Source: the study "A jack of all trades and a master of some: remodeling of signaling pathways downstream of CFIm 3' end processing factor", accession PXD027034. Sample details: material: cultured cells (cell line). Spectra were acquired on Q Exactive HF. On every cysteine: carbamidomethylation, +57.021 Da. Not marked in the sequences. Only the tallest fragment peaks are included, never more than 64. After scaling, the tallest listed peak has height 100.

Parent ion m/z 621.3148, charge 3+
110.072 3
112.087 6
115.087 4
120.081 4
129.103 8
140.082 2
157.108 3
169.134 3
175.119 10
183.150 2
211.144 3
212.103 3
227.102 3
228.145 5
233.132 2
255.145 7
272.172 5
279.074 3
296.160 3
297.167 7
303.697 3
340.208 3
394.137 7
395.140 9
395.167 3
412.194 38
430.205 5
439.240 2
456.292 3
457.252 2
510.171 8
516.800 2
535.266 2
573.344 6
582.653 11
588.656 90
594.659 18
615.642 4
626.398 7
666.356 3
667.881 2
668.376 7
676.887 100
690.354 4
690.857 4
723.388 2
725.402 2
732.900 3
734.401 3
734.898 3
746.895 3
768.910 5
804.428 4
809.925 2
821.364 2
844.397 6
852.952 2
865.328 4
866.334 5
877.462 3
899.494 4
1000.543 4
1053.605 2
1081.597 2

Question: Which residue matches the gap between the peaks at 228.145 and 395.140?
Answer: The difference is 166.995, which corresponds to serine (S) with phosphorylation, residue mass 166.998.

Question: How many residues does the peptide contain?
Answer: The peptide has 17 residues.

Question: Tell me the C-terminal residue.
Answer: R, arginine.

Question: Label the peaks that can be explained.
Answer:
y1	175.119
y2	272.172
y4	456.292
y6	626.398
y9	899.494
y10	1000.543
y13++	676.887
y14++	734.401
b2	228.145
b3	395.140
b4	510.171
y1-H2O	157.108
y2-NH3	255.145
y13-H2O++	667.881
y13-NH3++	668.376
y15-H3PO4++	768.910
y16-H3PO4++	804.428
b3-H3PO4	297.167
b4-H3PO4	412.194
b14-H3PO4++	690.354
b15-H3PO4++	746.895
precursor-H3PO4+++	588.656
precursor-NH3+++	615.642
internal LP-CO	183.150
internal LP	211.144
imm. R-NH3	112.087
b14-H3PO4++ iso1	690.857
y14++ iso1	734.898

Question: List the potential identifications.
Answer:
1. RAS[Phospho]DPVRTGSEGLALPR | near certain

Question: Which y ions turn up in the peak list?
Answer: y1, y2, y4, y6, y9, y10, y13 and y14.

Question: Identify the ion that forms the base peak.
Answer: Assignment for m/z 676.887: y13++, i.e. the last 13 residues (PVRTGSEGLALPR), charge 2+.